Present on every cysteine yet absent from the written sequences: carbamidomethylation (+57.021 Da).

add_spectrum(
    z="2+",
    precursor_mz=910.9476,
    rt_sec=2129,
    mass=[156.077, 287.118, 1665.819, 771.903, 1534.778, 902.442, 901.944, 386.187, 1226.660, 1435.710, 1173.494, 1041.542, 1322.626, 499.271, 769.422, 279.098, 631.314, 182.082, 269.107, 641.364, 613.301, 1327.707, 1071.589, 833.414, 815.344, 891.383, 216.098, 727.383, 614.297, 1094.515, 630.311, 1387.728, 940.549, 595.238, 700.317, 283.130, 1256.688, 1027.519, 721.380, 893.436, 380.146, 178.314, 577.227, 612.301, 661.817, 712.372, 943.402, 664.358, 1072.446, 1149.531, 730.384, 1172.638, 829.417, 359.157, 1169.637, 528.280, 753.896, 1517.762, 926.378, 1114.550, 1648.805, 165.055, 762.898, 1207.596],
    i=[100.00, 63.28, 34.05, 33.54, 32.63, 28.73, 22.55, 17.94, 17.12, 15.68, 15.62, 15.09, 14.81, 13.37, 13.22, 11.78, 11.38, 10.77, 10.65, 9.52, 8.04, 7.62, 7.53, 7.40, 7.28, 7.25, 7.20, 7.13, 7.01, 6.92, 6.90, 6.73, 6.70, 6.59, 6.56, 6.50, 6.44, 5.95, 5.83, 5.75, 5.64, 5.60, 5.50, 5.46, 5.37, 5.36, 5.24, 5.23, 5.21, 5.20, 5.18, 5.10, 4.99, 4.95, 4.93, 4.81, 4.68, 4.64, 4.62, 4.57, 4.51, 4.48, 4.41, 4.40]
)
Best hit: YDTNTGKEGKLDIVMH, probability 99%
Mods: none | Elemental formula: C78H125N21O27S | Monoisotopic mass: 1819.8774 Da | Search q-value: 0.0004 | Protein match: Olfactomedin-4 (OLFM4, Q6UX06) | Species: Homo sapiens | Neutral mass: 1819.881 Da | Termini: one end was not made by the enzyme | Residues whose order the peaks leave open: E8-K10
Fragment annotation:
y1 156.077
TN internal 216.098
y2-H2O 269.107
b2 279.098
y2 287.118
b3 380.146
y3 386.187
y4 499.271
b5-H2O 577.227
b5 595.238
y5 614.297
b12²⁺ 661.817
y12²⁺ 664.358
y13-H2O²⁺ 712.372
y13²⁺ 721.380
y6 727.383
y14-H2O²⁺ 762.898
y14²⁺ 771.903
y15²⁺ 829.417
b15²⁺ 833.414
b8-H2O 891.383
p-H2O²⁺ 901.944
p-NH3²⁺ 902.442
y9 1041.542
b10 1094.515
y10 1169.637
b11 1207.596
y11 1226.660
b12 1322.626
y12 1327.707
b13 1435.710
b14-NH3 1517.762
b14 1534.778
b15-NH3 1648.805
b15 1665.819

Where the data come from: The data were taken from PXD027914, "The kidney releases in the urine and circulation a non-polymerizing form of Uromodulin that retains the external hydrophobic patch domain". Material from Homo sapiens was analysed. Experimental condition: method: Orbitrap Fusion Lumos, chymotrypsin digest, EThcD. Proteolysis: chymotrypsin. Dissociation method: HCD.